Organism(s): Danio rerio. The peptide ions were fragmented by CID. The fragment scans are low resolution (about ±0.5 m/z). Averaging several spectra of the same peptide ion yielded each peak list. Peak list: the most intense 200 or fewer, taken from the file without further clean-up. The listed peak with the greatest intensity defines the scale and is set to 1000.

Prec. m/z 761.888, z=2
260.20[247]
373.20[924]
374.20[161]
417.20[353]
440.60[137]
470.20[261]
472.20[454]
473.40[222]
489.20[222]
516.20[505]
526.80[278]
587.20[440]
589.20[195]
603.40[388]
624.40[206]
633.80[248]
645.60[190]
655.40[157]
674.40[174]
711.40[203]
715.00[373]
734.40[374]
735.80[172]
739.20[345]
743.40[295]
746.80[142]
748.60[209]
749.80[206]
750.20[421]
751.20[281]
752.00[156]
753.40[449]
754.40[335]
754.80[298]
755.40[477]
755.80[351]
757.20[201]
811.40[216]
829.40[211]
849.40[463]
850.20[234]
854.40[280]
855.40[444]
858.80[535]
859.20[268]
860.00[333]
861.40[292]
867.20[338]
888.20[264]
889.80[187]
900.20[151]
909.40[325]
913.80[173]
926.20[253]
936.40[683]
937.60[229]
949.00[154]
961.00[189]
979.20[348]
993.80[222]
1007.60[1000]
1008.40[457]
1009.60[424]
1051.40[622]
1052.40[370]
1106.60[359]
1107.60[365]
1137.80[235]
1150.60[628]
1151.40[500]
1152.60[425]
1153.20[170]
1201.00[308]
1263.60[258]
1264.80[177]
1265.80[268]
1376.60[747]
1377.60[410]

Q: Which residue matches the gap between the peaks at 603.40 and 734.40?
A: Peak-to-peak difference 131.00; matches methionine (M), residue mass 131.04.

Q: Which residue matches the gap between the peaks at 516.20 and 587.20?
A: For a gap of 71.00, the match is alanine (A), with residue mass 71.04.

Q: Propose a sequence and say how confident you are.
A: DVAMVASDMMVLLK [0.99]

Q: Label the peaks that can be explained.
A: {"260.20": "y2", "373.20": "y3", "374.20": "y3 isotope", "417.20": "b4", "472.20": "y4", "516.20": "b5", "587.20": "b6", "603.40": "y5", "674.40": "b7", "734.40": "y6", "849.40": "y7", "936.40": "y8", "937.60": "y8 isotope", "1007.60": "y9", "1008.40": "y9 isotope", "1051.40": "b10", "1052.40": "b10 isotope", "1106.60": "y10", "1263.60": "b12", "1376.60": "b13", "1377.60": "b13 isotope"}